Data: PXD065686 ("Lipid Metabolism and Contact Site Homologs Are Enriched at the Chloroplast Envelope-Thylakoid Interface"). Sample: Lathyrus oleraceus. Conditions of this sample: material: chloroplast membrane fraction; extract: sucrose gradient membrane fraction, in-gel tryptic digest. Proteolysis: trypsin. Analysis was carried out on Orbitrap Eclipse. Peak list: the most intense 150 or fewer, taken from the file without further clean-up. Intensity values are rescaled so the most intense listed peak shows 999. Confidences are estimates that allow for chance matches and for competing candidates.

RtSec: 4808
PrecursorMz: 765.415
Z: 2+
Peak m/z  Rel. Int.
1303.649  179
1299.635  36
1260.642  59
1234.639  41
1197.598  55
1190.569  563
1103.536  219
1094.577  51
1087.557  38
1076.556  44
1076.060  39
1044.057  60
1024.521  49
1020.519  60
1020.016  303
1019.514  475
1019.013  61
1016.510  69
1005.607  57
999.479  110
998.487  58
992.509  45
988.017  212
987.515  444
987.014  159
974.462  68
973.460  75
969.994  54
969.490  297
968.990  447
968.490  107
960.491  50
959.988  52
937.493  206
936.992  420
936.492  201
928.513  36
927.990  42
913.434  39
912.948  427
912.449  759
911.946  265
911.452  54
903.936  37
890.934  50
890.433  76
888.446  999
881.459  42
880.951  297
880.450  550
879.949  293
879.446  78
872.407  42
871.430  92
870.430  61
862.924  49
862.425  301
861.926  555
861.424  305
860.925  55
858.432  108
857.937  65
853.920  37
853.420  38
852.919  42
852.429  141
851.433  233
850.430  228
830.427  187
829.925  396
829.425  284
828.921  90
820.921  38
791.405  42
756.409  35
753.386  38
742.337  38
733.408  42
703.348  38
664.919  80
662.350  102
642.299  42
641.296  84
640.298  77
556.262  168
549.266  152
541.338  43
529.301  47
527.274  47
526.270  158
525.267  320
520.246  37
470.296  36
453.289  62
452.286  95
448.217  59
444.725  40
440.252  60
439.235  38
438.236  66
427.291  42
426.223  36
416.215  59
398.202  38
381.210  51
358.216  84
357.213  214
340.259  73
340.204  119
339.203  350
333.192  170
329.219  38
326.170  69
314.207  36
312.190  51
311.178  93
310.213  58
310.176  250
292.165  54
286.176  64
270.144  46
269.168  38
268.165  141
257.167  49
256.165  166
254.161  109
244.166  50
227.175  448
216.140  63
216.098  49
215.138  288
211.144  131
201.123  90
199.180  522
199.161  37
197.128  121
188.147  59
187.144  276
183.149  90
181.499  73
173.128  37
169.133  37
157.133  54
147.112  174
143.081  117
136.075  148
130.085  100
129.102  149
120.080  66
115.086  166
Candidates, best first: {"LLISSQPEITDWK": "99%"}
Modifications: none
Calculated mass: 1528.8137 Da
Explained intensity: 22%
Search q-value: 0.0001
Protein match: Protein SLOW GREEN 1, chloroplastic (KIW84_072198, A0A9D4ZX40)
Location: 170-182
Neutral mass: 1528.815 Da
Peak annotations: 129.10 (y1-H2O), 130.09 (y1-NH3), 147.11 (y1), 199.18 (a2), 227.18 (b2), 314.21 (int. LIS), 333.19 (y2), 340.26 (b3), 416.22 (int. ISSQ), 427.29 (b4), 444.73 (y7++), 448.22 (y3), 549.27 (y4), 556.26 (int. PEITD), 662.35 (y5), 742.34 (int. PEITDW), 756.41 (parent-H2O++), 870.43 (y7-H2O), 888.45 (y7), 998.49 (y8-H2O), 999.48 (y8-NH3), 1016.51 (y8), 1103.54 (y9), 1190.57 (y10), 1303.65 (y11)
Probably mixed in: AALTITPRPPEFM[Oxidation]PLDSGAYK (3+, m/z 764.40): 143.08 (b2), 256.17 (b3), 310.18 (y2), 357.21 (b4), 381.21 (y3), 438.24 (y4), 470.30 (b5), 525.27 (y5), 850.43 (y8)